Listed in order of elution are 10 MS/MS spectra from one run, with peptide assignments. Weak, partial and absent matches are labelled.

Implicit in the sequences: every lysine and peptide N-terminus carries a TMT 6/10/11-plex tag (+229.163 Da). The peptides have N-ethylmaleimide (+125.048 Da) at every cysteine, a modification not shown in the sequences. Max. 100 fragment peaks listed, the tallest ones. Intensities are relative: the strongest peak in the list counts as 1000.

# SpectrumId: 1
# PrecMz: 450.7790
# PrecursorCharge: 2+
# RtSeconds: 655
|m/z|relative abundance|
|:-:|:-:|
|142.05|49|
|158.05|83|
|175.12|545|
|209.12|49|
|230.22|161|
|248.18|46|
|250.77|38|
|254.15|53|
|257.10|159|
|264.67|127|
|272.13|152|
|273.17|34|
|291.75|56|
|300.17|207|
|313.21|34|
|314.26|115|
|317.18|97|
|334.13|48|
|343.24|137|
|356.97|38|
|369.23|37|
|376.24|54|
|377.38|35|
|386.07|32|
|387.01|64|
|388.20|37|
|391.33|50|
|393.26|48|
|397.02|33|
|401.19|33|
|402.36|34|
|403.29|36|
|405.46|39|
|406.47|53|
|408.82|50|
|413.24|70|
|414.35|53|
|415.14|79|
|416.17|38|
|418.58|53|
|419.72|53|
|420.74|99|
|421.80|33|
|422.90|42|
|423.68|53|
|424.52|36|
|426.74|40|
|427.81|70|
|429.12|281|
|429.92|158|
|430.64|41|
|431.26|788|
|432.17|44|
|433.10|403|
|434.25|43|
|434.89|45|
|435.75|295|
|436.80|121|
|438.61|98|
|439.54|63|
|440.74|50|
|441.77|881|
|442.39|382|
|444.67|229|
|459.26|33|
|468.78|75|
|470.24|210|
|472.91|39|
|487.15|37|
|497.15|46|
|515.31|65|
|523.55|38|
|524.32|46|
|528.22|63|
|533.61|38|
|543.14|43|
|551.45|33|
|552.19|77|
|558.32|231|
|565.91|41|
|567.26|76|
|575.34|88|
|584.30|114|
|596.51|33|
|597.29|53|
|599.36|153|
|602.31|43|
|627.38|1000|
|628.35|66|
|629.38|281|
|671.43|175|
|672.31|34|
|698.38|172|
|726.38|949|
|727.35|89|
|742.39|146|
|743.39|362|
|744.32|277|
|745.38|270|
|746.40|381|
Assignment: no reliable match
Measured neutral mass: 899.543 Da

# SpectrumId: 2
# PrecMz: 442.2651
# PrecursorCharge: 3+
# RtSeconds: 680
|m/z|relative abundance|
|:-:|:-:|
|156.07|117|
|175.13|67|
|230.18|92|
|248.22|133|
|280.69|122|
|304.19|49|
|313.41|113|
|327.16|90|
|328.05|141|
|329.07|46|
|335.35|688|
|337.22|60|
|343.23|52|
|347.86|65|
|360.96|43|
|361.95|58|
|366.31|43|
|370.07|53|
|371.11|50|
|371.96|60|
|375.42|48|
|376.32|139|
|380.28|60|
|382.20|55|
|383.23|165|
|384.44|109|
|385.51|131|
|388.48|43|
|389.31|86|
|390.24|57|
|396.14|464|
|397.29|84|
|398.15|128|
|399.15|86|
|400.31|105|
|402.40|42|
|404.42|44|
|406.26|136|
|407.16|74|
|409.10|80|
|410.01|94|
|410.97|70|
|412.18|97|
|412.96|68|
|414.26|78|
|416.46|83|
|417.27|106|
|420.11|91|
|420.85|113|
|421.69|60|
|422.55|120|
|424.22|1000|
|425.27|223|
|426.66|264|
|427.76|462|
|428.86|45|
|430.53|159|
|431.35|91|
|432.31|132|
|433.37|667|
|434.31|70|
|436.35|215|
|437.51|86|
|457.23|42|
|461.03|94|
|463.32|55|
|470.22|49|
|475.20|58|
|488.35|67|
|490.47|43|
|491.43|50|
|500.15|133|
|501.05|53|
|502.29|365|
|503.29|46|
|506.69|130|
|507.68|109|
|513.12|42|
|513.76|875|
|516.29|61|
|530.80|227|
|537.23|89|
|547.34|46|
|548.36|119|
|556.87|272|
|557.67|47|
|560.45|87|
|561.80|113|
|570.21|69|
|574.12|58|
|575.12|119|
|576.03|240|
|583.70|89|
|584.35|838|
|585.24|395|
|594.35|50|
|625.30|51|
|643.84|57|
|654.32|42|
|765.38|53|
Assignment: unknown
Measured neutral mass: 1323.773 Da

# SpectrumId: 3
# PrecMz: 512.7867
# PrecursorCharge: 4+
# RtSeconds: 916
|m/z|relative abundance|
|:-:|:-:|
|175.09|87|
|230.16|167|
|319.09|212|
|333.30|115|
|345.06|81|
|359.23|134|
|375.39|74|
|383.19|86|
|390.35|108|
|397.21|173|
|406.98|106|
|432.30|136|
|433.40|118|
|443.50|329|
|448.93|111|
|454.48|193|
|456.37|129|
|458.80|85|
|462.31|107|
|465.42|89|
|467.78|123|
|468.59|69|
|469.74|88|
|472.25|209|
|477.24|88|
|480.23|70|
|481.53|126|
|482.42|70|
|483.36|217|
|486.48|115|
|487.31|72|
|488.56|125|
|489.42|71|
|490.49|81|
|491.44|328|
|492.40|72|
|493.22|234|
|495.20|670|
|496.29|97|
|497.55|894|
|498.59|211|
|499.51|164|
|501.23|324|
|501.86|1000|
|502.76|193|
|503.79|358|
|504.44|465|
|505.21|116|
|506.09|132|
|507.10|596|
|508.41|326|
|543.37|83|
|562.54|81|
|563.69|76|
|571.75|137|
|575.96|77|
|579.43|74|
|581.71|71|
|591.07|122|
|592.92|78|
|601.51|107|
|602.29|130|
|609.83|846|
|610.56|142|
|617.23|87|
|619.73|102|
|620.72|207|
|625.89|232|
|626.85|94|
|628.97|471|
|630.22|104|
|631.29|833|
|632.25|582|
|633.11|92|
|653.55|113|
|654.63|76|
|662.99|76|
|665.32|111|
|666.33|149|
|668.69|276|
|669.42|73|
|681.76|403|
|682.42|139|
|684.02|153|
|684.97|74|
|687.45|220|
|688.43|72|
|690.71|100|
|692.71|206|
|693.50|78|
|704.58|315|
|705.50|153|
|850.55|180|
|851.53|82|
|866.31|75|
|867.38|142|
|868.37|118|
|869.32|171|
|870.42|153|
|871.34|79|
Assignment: unknown
Measured neutral mass: 2047.118 Da

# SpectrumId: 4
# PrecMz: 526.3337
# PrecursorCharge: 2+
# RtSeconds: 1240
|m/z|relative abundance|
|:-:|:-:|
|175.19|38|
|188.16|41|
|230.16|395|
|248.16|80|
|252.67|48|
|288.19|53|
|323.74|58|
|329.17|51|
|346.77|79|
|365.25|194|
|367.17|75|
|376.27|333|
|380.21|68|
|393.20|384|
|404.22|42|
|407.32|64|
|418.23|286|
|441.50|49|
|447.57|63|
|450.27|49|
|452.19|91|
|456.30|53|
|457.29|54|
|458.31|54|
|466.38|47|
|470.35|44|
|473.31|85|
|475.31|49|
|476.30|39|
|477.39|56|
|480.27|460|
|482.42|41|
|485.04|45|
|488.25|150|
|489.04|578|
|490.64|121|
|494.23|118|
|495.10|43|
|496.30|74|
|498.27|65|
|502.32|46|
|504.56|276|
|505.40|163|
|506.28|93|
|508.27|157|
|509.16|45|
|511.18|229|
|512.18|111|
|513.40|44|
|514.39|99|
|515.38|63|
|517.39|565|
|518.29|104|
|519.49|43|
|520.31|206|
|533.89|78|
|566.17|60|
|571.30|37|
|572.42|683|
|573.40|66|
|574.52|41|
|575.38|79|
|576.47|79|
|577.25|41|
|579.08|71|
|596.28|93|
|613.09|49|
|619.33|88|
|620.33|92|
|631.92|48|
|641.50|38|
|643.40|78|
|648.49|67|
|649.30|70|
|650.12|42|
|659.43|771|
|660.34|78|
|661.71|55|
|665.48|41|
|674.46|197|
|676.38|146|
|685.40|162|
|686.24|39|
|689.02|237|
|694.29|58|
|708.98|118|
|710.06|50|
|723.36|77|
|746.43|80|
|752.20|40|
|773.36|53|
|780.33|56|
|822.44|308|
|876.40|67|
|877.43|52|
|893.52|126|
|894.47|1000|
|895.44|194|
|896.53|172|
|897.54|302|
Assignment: unidentified
Measured neutral mass: 1050.653 Da

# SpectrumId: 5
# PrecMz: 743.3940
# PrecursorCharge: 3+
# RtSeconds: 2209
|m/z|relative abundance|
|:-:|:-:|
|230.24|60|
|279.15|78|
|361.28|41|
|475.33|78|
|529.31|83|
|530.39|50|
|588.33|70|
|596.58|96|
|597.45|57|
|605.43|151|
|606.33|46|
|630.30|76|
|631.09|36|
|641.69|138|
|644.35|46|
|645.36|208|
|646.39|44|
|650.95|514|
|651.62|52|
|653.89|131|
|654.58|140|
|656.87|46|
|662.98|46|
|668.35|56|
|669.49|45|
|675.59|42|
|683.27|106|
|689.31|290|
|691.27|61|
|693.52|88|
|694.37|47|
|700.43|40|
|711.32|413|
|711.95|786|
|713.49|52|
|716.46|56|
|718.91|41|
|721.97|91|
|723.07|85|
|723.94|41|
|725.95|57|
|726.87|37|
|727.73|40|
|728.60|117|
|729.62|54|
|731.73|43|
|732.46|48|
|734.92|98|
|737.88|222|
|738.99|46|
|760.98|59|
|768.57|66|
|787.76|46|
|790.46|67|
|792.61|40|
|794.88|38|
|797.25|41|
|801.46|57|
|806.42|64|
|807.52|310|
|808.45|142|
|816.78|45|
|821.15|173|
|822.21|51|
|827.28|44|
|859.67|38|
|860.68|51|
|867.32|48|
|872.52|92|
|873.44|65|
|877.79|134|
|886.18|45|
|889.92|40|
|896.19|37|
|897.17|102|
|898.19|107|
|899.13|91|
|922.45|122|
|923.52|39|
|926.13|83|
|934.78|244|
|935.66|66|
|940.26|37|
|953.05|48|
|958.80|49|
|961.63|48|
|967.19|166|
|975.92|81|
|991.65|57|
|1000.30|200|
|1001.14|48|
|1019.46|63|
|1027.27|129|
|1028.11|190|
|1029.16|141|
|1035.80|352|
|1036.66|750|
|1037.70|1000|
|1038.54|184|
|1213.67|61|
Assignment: unassigned
Measured neutral mass: 2227.160 Da

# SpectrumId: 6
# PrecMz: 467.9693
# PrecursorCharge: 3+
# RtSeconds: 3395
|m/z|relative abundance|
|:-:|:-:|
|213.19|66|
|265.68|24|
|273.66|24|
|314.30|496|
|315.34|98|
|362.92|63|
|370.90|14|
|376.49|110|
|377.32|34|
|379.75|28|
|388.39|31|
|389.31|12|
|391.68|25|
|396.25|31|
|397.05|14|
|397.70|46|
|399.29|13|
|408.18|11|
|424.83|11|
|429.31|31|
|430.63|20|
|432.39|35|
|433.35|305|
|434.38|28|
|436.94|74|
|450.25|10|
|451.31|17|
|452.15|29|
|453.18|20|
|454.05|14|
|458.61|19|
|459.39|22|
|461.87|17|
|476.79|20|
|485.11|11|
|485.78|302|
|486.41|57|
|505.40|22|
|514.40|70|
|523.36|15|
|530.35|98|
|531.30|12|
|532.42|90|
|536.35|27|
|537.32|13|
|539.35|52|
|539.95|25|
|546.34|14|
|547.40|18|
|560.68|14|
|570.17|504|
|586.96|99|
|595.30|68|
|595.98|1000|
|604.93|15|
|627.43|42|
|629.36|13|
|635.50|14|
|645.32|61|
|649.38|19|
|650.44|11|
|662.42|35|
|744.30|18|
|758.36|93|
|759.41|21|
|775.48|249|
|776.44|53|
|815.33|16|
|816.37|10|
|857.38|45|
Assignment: ATLFLPPGK 70%; else none of these 30%
Measured neutral mass: 1400.886 Da
Fragment ions: y4^2+ = 314.30 | y2 = 433.35 | b7^2+ = 485.78 | b5 = 775.48 | y1 = 376.49 | y3 = 530.35 | b6^2+ = 436.94 | b5 isotope = 776.44 | y4 = 627.43 | b4 = 662.42 | y1 isotope = 377.32 | b5^2+ = 388.39 | y2 isotope = 434.38 | y3^2+ = 265.68 | y3 isotope = 531.30

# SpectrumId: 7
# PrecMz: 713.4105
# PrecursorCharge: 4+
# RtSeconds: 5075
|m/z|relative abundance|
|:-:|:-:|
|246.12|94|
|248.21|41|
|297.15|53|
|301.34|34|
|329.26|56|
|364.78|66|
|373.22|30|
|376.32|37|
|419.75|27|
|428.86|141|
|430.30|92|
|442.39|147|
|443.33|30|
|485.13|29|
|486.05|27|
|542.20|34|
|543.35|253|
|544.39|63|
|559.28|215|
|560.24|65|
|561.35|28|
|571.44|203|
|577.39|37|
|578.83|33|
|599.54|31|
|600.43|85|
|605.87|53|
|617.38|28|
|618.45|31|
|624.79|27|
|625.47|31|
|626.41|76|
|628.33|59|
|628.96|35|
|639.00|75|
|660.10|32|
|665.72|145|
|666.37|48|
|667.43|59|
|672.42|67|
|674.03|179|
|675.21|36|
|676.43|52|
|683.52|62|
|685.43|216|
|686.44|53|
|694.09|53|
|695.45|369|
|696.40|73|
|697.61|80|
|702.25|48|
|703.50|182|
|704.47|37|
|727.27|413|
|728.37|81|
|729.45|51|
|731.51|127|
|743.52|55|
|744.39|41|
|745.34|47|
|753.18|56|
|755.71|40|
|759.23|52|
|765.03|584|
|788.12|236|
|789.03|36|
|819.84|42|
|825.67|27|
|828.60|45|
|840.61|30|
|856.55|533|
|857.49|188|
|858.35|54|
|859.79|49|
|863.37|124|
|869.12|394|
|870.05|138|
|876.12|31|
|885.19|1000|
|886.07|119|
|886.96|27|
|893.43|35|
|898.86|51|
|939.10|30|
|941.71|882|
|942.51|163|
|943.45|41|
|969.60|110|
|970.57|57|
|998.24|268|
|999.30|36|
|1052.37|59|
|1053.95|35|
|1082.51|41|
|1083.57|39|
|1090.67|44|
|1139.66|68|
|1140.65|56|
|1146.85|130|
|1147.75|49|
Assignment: unassigned
Measured neutral mass: 2849.613 Da

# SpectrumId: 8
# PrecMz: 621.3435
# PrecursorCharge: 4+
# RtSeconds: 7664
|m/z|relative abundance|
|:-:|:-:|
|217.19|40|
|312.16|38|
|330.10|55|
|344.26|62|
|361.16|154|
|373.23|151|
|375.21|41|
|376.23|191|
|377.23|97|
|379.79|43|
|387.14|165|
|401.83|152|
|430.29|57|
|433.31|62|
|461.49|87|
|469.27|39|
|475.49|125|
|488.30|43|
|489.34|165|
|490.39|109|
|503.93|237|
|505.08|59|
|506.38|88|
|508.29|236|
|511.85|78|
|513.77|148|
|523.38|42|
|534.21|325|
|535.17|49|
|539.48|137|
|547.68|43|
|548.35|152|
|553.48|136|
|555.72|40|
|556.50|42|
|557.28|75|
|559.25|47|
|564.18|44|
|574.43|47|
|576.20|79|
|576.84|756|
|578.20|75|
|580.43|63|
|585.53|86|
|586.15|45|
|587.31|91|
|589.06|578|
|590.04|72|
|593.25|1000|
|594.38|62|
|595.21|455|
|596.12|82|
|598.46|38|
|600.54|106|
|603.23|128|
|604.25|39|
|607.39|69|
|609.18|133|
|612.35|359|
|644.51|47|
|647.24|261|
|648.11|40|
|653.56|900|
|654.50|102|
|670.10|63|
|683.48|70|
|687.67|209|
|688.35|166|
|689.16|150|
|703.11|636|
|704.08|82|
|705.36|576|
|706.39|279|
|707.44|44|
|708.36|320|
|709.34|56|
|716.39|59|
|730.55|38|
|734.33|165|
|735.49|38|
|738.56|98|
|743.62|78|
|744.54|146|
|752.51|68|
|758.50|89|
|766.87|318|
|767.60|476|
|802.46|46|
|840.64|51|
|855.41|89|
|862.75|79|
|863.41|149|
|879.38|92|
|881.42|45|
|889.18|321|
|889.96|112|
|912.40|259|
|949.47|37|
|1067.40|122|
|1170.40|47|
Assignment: no peptide assigned
Measured neutral mass: 2481.345 Da

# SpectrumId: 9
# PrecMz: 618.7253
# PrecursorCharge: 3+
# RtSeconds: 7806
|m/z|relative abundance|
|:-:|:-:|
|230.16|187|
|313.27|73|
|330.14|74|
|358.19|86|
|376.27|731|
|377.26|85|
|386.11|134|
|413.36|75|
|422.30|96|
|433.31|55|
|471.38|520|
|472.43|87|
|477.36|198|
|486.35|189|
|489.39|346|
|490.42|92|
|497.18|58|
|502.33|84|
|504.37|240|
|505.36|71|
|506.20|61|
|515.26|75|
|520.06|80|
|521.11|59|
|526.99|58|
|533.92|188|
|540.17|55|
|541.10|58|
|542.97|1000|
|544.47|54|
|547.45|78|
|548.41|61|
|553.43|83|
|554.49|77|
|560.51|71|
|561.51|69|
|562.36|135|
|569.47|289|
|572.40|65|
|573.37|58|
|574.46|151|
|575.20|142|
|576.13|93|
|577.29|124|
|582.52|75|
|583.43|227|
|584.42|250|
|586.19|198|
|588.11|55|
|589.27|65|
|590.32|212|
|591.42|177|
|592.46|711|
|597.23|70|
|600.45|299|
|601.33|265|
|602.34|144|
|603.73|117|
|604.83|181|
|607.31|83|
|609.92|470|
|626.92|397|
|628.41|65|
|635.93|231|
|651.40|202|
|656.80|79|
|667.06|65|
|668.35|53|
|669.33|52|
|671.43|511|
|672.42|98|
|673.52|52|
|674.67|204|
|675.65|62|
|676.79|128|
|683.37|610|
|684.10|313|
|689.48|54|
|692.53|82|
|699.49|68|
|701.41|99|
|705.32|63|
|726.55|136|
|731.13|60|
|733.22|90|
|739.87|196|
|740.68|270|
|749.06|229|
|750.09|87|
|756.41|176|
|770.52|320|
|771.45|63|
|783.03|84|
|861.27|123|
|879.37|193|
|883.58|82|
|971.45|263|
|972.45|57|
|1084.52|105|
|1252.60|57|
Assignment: none found
Measured neutral mass: 1853.154 Da

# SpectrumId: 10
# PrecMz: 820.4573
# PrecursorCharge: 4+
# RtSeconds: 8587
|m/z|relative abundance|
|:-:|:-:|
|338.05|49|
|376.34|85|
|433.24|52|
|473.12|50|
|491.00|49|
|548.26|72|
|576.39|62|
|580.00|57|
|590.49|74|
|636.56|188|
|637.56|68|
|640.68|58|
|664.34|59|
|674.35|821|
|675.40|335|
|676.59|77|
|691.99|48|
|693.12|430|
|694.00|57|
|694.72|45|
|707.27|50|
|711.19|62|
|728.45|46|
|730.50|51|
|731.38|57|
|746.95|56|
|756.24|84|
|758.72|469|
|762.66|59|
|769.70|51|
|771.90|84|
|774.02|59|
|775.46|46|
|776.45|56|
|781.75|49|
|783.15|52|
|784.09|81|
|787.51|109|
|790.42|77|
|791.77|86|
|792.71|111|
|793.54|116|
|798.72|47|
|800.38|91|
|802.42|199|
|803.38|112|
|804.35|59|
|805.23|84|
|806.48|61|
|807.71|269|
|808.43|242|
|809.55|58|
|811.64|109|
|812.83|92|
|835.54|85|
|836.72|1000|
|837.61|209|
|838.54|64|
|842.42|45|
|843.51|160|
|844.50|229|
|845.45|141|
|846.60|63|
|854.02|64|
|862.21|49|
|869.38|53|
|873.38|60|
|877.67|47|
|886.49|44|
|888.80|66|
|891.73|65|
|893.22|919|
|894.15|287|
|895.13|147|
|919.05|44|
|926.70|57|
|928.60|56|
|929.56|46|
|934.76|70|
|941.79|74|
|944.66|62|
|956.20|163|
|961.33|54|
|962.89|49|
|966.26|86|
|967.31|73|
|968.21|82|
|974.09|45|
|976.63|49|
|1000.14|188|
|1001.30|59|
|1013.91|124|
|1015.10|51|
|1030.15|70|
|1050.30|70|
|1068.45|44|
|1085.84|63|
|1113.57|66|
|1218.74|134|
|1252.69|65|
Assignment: not identified
Measured neutral mass: 3277.800 Da

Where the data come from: Sample organism: Mus musculus. The peptides come from proteins digested with trypsin. Run on LTQ Orbitrap Velos, fragmented with CID. MS2 resolution: low (0.5 m/z tolerance).